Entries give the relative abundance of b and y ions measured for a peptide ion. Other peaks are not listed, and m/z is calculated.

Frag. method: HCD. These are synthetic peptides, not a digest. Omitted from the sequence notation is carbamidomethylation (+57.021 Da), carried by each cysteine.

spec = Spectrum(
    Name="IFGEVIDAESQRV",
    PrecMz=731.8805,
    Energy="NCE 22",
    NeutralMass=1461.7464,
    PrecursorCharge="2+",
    mz=np.array([118.086, 261.160, 274.187, 318.181, 402.246, 447.224, 459.238, 489.278, 508.772, 546.292, 573.293, 601.804, 618.321, 659.376, 673.341, 675.338, 689.358, 774.403, 804.385, 845.440, 917.469, 974.483, 1016.537, 1061.515, 1145.580, 1189.573, 1202.601, 1349.670]),
    intensity=np.array([1, 59, 9, 16, 8, 48, 1, 34, 2, 65, 2, 13, 26, 32, 40, 35, 32, 13, 92, 7, 100, 8, 48, 1, 7, 2, 66, 5]),
    ion=["y1", "b2", "y2", "b3", "y3", "b4", "y8(2+)", "y4", "y9(2+)", "b5", "y10(2+)", "y11(2+)", "y5", "b6", "b12(2+)", "y12(2+)", "y6", "b7", "y7", "b8", "y8", "b9", "y9", "b10", "y10", "b11", "y11", "y12"]
)

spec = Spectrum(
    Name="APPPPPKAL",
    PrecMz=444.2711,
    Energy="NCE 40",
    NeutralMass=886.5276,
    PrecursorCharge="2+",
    mz=np.array([132.102, 169.097, 203.139, 263.173, 266.150, 311.700, 331.234, 343.205, 360.226, 363.203, 408.753, 428.287, 525.340, 622.392, 719.445]),
    intensity=np.array([5, 30, 4, 2, 3, 9, 7, 1, 7, 1, 1, 23, 100, 48, 26]),
    ion=["y1", "b2", "y2", "y5(2+)", "b3", "y6(2+)", "y3", "b7(2+)", "y7(2+)", "b4", "y8(2+)", "y4", "y5", "y6", "y7"]
)

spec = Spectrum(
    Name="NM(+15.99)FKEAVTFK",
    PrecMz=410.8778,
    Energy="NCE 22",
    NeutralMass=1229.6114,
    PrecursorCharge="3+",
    mz=np.array([147.113, 198.118, 247.652, 262.086, 269.128, 283.171, 294.181, 333.649, 369.168, 395.229, 409.154, 411.740, 418.702, 485.274, 494.297, 537.249, 558.792, 565.334, 666.292, 694.377, 737.329]),
    intensity=np.array([21, 9, 10, 22, 4, 4, 18, 5, 11, 100, 4, 12, 2, 59, 58, 2, 32, 21, 5, 20, 13]),
    ion=["y1", "y3(2+)", "y4(2+)", "b2", "b4(2+)", "y5(2+)", "y2", "b5(2+)", "b6(2+)", "y3", "b3", "y7(2+)", "b7(2+)", "y8(2+)", "y4", "b4", "y9(2+)", "y5", "b5", "y6", "b6"]
)

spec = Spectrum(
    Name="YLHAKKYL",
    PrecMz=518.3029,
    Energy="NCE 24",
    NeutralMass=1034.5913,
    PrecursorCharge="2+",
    mz=np.array([132.102, 277.155, 295.165, 371.224, 380.229, 414.214, 423.260, 436.771, 452.756, 485.251, 551.355, 613.346, 622.392, 741.441, 759.451, 872.535, 904.504]),
    intensity=np.array([2, 11, 14, 8, 100, 20, 5, 13, 45, 7, 7, 6, 21, 15, 28, 1, 2]),
    ion=["y1", "b2", "y2", "b6(2+)", "y6(2+)", "b3", "y3", "y7(2+)", "b7(2+)", "b4", "y4", "b5", "y5", "b6", "y6", "y7", "b7"]
)

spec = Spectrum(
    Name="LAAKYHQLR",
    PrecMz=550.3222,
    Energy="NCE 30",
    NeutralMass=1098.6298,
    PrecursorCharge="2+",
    mz=np.array([175.119, 185.128, 256.166, 288.203, 358.696, 416.262, 422.743, 458.262, 493.780, 547.324, 553.320, 684.383, 716.384, 844.479, 915.516]),
    intensity=np.array([24, 30, 5, 5, 4, 7, 28, 93, 59, 12, 58, 4, 100, 29, 31]),
    ion=["y1", "b2", "b3", "y2", "y5(2+)", "y3", "y6(2+)", "y7(2+)", "y8(2+)", "b5", "y4", "b6", "y5", "y6", "y7"]
)

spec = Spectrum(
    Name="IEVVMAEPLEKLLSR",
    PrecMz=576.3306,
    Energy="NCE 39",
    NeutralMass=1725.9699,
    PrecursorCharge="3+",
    mz=np.array([175.119, 243.134, 262.151, 308.711, 342.202, 373.232, 375.235, 429.774, 441.271, 478.300, 488.319, 542.822, 578.340, 616.414, 643.860, 693.395, 742.929, 745.457, 807.450, 858.541, 955.594, 1084.636, 1155.673, 1286.714, 1385.782]),
    intensity=np.array([7, 100, 7, 1, 17, 2, 10, 4, 1, 65, 15, 3, 9, 23, 14, 4, 1, 25, 1, 12, 98, 17, 25, 14, 2]),
    ion=["y1", "b2", "y2", "y5(2+)", "b3", "y6(2+)", "y3", "y7(2+)", "b4", "y8(2+)", "y4", "y9(2+)", "y10(2+)", "y5", "y11(2+)", "y12(2+)", "y13(2+)", "y6", "y14(2+)", "y7", "y8", "y9", "y10", "y11", "y12"]
)

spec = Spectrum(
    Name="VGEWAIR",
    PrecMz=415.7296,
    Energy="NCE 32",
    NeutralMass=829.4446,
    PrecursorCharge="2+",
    mz=np.array([157.097, 175.119, 273.163, 286.140, 288.203, 359.240, 472.219, 545.319, 674.362, 731.383]),
    intensity=np.array([20, 23, 1, 5, 8, 27, 1, 49, 26, 100]),
    ion=["b2", "y1", "y4(2+)", "b3", "y2", "y3", "b4", "y4", "y5", "y6"]
)

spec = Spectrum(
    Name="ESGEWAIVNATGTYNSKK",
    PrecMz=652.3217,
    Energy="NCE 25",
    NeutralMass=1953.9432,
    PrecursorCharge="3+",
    mz=np.array([147.113, 217.082, 274.103, 275.208, 399.211, 403.146, 449.735, 476.283, 485.254, 542.275, 591.809, 639.346, 648.351, 660.262, 683.870, 740.394, 773.346, 776.910, 797.415, 841.431, 869.942, 872.415, 898.463, 913.458, 969.500, 1083.543, 1182.611]),
    intensity=np.array([5, 8, 4, 1, 2, 4, 4, 2, 3, 15, 44, 7, 60, 3, 100, 3, 4, 71, 11, 6, 22, 2, 11, 6, 6, 11, 6]),
    ion=["y1", "b2", "b3", "y2", "y7(2+)", "b4", "y8(2+)", "y4", "y9(2+)", "y10(2+)", "y11(2+)", "y5", "y12(2+)", "b6", "y13(2+)", "y6", "b7", "y14(2+)", "y7", "y15(2+)", "y16(2+)", "b8", "y8", "y17(2+)", "y9", "y10", "y11"]
)

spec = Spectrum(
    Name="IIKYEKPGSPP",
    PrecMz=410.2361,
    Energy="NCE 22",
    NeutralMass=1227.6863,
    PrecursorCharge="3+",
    mz=np.array([116.071, 213.123, 227.175, 436.766, 454.230, 501.766, 508.792, 557.319, 558.308, 647.376, 874.430]),
    intensity=np.array([88, 59, 30, 4, 10, 43, 33, 22, 100, 12, 14]),
    ion=["y1", "y2", "b2", "b7(2+)", "y5", "y9(2+)", "b9(2+)", "b10(2+)", "y10(2+)", "b5", "y8"]
)